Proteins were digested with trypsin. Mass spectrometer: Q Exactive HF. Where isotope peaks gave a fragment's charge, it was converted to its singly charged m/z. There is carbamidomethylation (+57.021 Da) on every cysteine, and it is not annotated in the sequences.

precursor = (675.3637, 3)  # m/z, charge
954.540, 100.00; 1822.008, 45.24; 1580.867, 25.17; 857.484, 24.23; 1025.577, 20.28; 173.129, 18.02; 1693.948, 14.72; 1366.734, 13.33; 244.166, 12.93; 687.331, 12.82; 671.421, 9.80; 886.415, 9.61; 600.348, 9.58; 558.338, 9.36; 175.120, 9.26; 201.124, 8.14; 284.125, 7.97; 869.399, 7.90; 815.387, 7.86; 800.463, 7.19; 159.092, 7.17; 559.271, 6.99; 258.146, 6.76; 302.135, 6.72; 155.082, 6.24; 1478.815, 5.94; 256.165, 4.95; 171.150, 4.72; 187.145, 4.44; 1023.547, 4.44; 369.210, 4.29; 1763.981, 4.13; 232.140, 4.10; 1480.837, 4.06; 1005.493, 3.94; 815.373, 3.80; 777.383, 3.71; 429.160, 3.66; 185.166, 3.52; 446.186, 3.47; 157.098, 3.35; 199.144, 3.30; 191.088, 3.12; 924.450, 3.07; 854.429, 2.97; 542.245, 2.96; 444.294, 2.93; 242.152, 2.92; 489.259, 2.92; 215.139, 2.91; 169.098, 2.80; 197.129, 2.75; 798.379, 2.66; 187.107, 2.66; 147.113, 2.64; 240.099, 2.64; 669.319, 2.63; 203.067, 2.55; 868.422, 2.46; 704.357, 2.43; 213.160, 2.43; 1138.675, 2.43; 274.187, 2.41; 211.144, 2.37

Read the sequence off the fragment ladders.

The neutral mass is 2023.069 Da for the 3+ precursor at m/z 675.3637.

We read the y series from the C-terminus, starting from water plus a proton (19.018):
y1 175.120: +156.102 = R
y2 274.187: +99.067 = V
y4 444.294: +170.107 = tentatively A + V, or G + L/I, order unknown
y5 558.338: +114.044 = N
y6 671.421: +113.083 = L/I
y7 800.463: +129.042 = E
y8 857.484: +57.021 = G
y9 954.540: +97.056 = P
y10 1025.577: +71.037 = A
MH+ - last y ion: 998.50 = a gap, left open

From the N-terminus, the b series, with one proton (1.007) as its origin:
b? 446.186: +445.179 = a gap, left open
b? 559.271: +113.085 = L/I
b? 687.331: +128.060 = Q
b? 815.387: +128.056 = Q
b? 886.415: +71.028 = A

b 886.415 plus y 1025.577 differs from the neutral mass plus two protons by 113.09 = L/I

These singly charged ions give only part of the sequence: <gap 445.179>LQQALAPGELN<gap 170.107>VR. I and L are not distinguished.

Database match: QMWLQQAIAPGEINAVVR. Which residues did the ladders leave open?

The gap of 445.179 is QMW, calculated 445.178.
The gap of 170.107 is AV, calculated 170.106.
Peptide mass: 2023.067 Da (calculated).

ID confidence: confident, 99%
Fragment annotation:
175.120  y1
274.187  y2
444.294  y4
558.338  y5
671.421  y6
800.463  y7
857.484  y8
954.540  y9
1025.577  y10
446.186  b3
559.271  b4
687.331  b5
815.387  b6
886.415  b7
429.160  b3-NH3
542.245  b4-NH3
669.319  b5-H2O
868.422  b7-H2O
869.399  b7-NH3
155.082  internal-PG
169.098  internal-AP
171.150  internal-VV-CO
199.144  internal-VV
242.152  internal-LQ
256.165  internal-AIA
284.125  internal-PGE
159.092  imm(W)